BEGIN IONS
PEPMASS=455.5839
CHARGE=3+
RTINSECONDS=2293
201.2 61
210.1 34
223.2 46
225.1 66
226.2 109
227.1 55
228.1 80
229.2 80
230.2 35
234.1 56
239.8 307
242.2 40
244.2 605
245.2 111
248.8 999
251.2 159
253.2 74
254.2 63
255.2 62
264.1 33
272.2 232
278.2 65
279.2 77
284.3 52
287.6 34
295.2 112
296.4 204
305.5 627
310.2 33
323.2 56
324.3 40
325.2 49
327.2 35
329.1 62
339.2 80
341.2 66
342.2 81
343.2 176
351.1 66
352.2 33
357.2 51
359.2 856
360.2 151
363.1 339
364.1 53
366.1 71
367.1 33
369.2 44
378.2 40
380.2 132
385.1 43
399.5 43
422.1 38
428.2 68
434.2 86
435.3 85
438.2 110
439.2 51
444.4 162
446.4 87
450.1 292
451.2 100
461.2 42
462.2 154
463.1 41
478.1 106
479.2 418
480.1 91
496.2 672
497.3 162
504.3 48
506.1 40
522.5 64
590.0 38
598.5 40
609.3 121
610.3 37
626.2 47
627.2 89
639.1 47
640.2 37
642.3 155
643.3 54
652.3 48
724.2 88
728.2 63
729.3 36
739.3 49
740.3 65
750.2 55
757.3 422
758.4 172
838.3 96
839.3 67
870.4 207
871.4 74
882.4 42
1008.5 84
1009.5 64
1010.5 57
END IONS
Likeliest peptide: LGLAQC(cam)LLHDPK, very strong
Mods: carbamidomethylation on C6; Monoisotopic mass: 1363.7282 Da; Precursor mass error: +1.2 ppm; Bonds covered: 6 of 11; From protein: Uncharacterized ABC transporter ATP-binding protein YhcH (yhcH, P54592); Position in protein: 141-152; Residues whose order the peaks leave open: L1-L3, A4-Q5, C6-L7, P11-K12
Peaks accounted for: y2 at 244.2 | y3 at 359.2 | y4 at 496.2 | y4(2+) at 248.8 | y5 at 609.3 | y5(2+) at 305.5 | y7 at 882.4 | b3 at 284.3 | y2-H2O at 226.2 | y3-NH3 at 342.2 | y4-NH3 at 479.2 | y3 isotope at 360.2 | y4-NH3 isotope at 480.1 | y4 isotope at 497.3 | y5 isotope at 610.3

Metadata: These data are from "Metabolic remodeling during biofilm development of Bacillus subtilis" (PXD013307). This one is from Bacillus subtilis subsp. subtilis NCIB 3610 = ATCC 6051 = DSM 10. Sample details: strain: NCIB 3610; material: pellicle biofilm cells; time: 28 h. Digest: trypsin. Fragmentation method: HCD. The fragment scans are low resolution (about ±0.5 m/z).